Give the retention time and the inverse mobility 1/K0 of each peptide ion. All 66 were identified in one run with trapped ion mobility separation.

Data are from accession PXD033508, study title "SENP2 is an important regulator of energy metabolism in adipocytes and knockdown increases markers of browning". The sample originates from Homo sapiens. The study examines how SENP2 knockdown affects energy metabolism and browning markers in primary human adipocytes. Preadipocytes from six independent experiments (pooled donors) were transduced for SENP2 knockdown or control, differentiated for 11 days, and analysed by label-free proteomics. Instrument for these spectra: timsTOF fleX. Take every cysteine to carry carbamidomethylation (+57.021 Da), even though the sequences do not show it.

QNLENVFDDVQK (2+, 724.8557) RT 39.6 min; 1/K0 = 0.965
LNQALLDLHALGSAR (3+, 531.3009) RT 43.3 min; 1/K0 = 0.796
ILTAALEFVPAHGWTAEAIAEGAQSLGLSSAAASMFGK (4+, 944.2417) RT 79.9 min; 1/K0 = 1.187
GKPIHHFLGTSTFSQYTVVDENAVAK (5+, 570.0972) RT 31.6 min; 1/K0 = 0.865
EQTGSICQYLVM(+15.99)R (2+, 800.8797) RT 34.9 min; 1/K0 = 1.050
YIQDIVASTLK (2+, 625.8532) RT 42.5 min; 1/K0 = 0.916
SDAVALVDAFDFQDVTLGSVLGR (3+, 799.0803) RT 80.0 min; 1/K0 = 1.006
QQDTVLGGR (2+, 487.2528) RT 6.0 min; 1/K0 = 0.809
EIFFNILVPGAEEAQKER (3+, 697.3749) RT 61.6 min; 1/K0 = 0.958
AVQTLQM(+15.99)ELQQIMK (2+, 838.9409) RT 65.7 min; 1/K0 = 1.055
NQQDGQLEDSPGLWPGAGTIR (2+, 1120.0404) RT 45.2 min; 1/K0 = 1.149
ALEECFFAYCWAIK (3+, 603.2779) RT 71.4 min; 1/K0 = 0.819
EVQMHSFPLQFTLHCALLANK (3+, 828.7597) RT 57.3 min; 1/K0 = 0.987
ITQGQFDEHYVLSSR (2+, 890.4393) RT 25.4 min; 1/K0 = 1.113
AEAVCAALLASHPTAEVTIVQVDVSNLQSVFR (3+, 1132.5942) RT 79.1 min; 1/K0 = 1.286
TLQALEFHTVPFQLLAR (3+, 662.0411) RT 66.6 min; 1/K0 = 0.831
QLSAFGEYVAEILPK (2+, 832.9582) RT 78.3 min; 1/K0 = 1.076
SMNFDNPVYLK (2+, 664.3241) RT 37.8 min; 1/K0 = 0.916
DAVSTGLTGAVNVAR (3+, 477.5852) RT 29.6 min; 1/K0 = 0.792
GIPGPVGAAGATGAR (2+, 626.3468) RT 14.2 min; 1/K0 = 0.875
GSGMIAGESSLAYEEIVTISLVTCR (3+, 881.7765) RT 79.8 min; 1/K0 = 1.085
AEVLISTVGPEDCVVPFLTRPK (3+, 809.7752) RT 59.6 min; 1/K0 = 1.038
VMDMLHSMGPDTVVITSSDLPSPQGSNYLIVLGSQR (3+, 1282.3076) RT 74.0 min; 1/K0 = 1.125
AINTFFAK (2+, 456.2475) RT 30.2 min; 1/K0 = 0.771
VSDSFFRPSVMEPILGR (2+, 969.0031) RT 54.8 min; 1/K0 = 1.150
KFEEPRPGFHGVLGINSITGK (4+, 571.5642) RT 32.9 min; 1/K0 = 0.851
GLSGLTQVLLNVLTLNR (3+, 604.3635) RT 80.9 min; 1/K0 = 0.835
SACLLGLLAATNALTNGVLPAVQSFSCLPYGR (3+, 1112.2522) RT 80.8 min; 1/K0 = 1.308
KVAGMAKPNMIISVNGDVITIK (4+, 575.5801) RT 44.1 min; 1/K0 = 0.871
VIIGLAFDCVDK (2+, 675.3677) RT 51.1 min; 1/K0 = 0.951
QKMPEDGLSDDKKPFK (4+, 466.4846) RT 7.6 min; 1/K0 = 0.758
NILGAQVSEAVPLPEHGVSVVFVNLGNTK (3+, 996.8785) RT 65.7 min; 1/K0 = 1.089
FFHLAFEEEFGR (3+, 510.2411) RT 55.4 min; 1/K0 = 0.772
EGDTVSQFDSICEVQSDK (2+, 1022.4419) RT 31.4 min; 1/K0 = 1.123
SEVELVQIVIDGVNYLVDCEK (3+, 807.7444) RT 81.4 min; 1/K0 = 0.995
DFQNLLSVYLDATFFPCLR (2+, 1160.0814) RT 81.4 min; 1/K0 = 1.254
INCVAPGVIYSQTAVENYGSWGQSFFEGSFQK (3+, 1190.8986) RT 78.8 min; 1/K0 = 1.091
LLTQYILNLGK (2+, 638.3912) RT 60.4 min; 1/K0 = 0.918
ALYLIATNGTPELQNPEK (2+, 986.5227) RT 44.2 min; 1/K0 = 1.144
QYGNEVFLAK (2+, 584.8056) RT 24.9 min; 1/K0 = 0.883
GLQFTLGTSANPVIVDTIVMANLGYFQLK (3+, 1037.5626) RT 80.8 min; 1/K0 = 1.241
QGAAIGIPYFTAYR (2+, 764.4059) RT 55.0 min; 1/K0 = 0.995
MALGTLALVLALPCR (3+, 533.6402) RT 79.7 min; 1/K0 = 0.865
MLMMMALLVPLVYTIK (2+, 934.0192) RT 81.5 min; 1/K0 = 1.158
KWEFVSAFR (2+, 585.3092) RT 42.0 min; 1/K0 = 0.883
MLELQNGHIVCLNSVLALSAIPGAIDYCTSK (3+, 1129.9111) RT 77.0 min; 1/K0 = 1.066
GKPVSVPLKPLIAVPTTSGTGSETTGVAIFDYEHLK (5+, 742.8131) RT 54.4 min; 1/K0 = 1.011
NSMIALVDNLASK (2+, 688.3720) RT 58.2 min; 1/K0 = 0.967
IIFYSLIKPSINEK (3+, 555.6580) RT 48.7 min; 1/K0 = 0.856
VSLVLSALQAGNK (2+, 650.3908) RT 44.5 min; 1/K0 = 0.930
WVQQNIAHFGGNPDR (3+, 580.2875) RT 23.6 min; 1/K0 = 0.837
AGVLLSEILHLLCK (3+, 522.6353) RT 79.9 min; 1/K0 = 0.798
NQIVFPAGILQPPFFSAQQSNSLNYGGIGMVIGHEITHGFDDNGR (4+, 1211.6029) RT 79.5 min; 1/K0 = 0.982
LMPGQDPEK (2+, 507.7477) RT 5.9 min; 1/K0 = 0.817
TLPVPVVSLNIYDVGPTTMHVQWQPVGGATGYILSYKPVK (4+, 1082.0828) RT 78.2 min; 1/K0 = 1.232
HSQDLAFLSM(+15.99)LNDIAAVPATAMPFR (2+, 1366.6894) RT 78.4 min; 1/K0 = 1.358
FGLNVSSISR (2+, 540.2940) RT 33.3 min; 1/K0 = 0.817
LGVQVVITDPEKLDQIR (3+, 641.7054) RT 45.1 min; 1/K0 = 0.888
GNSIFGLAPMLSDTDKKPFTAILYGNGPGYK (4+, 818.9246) RT 71.8 min; 1/K0 = 0.877
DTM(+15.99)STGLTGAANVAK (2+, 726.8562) RT 10.3 min; 1/K0 = 0.955
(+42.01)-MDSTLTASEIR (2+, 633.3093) RT 37.1 min; 1/K0 = 0.954
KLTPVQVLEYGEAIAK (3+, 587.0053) RT 57.0 min; 1/K0 = 0.855
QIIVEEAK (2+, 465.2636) RT 7.5 min; 1/K0 = 0.800
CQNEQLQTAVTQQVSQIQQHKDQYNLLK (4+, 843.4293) RT 47.5 min; 1/K0 = 1.014
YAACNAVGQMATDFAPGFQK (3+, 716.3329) RT 52.4 min; 1/K0 = 0.917
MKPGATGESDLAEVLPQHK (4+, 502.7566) RT 24.2 min; 1/K0 = 0.818